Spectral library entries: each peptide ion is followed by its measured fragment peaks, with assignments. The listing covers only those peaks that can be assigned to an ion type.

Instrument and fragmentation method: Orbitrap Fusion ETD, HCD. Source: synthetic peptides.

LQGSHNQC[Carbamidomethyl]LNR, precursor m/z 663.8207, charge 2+
110.071  40 = imm. H
175.118  124 = y1
186.087  21 = internal QG
214.153  28 = a2
225.123  131 = b2-NH3
242.149  257 = b2
289.162  114 = y2
299.172  43 = b3
402.248  49 = y3
471.224  338 = y7++
495.267  56 = a5
505.253  37 = b5-H2O
506.229  34 = b5-NH3
514.738  121 = y8++
523.261  88 = b5
534.241  52 = y9-H2O++
534.740  122 = y9-NH3++
543.247  810 = y9++
562.278  196 = y4
598.274  354 = y10-H2O++
598.765  615 = y10-NH3++
607.274  328 = y10++
637.298  58 = b6
654.817  280 = precursor-H2O++
655.308  671 = precursor-NH3++
690.336  236 = y5
765.374  38 = b7
804.377  537 = y6
941.432  275 = y7
1028.471  117 = y8
1068.461  89 = y9-NH3
1085.489  999 = y9
Assignment confidence: 0.99

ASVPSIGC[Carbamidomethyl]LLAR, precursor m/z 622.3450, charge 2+
157.097  38 = internal PS-CO
159.076  28 = b2
167.081  25 = internal PS-H2O
175.119  22 = y1
185.092  100 = internal PS
240.134  132 = b3-H2O
246.156  25 = y2
280.165  38 = internal PSI-H2O
298.176  27 = internal PSI
355.197  15 = b4
359.240  20 = y3
472.321  24 = y4
484.771  23 = y9-H2O++
493.776  999 = y9++
543.310  62 = y10++
632.356  51 = y5
689.375  309 = y6
802.459  183 = y7
871.478  11 = y8-H2O
889.492  239 = y8
968.532  13 = y9-H2O
969.518  12 = y9-NH3
986.544  718 = y9
Assignment confidence: 0.99

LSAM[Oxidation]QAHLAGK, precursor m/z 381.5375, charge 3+
101.071  105 = imm. Q
110.071  877 = imm. H
129.102  999 = y1-H2O
130.086  284 = y1-NH3
131.081  628 = internal SA-CO
147.113  617 = y1
159.077  386 = internal SA
173.128  696 = a2
183.112  95 = b2-H2O
186.123  195 = y2-H2O
201.124  380 = b2
204.134  785 = y2
209.104  93 = internal AH
219.080  98 = internal AM[Oxidation]
251.150  101 = internal HL
275.172  705 = y3
276.100  90 = internal M[Oxidation]Q
306.112  185 = internal SAM[Oxidation]
322.187  227 = internal AHL
337.160  90 = internal QAH
347.139  101 = internal AM[Oxidation]Q
354.193  180 = y7-NH3++
388.254  474 = y4
404.225  475 = y8-CH4SO++
404.732  151 = y8-CH4SO++ isotope
436.225  582 = y8++
439.748  367 = y9-CH4SO++
450.247  187 = internal QAHL
471.746  356 = y9++
483.262  380 = y10-CH4SO++
515.258  437 = y10++
525.316  614 = y5
596.352  788 = y6
707.389  450 = y7-NH3
724.407  589 = y7
725.401  110 = y7 isotope
807.447  273 = y8-CH4SO
871.443  276 = y8
Assignment confidence: 0.99

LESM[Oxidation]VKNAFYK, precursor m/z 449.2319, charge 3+
102.055  71 = imm. E
120.081  186 = imm. F
129.102  443 = y1-H2O
130.086  220 = y1-NH3
136.076  382 = imm. Y
147.113  437 = y1
215.139  636 = a2
228.171  34 = internal VK
235.074  177 = internal SM[Oxidation]
243.133  202 = b2
292.166  59 = y2-H2O
310.175  399 = y2
333.155  68 = internal NAF
334.144  41 = internal SM[Oxidation]V
346.104  109 = internal ESM[Oxidation]-H2O
364.116  78 = internal ESM[Oxidation]
385.714  34 = y6++
435.249  47 = y7++
457.245  103 = y3
461.252  57 = internal KNAF
476.766  98 = y8-CH4SO++
508.765  128 = y8++
512.273  34 = b5-CH4SO
520.282  636 = y9-CH4SO++
528.279  96 = y4
543.277  53 = y9-H2O++
552.280  999 = y9++
584.803  495 = y10-CH4SO++
607.796  539 = y10-H2O++
616.802  707 = y10++
625.303  48 = y5-NH3
642.322  304 = y5
770.419  337 = y6
869.487  262 = y7
Assignment confidence: 0.99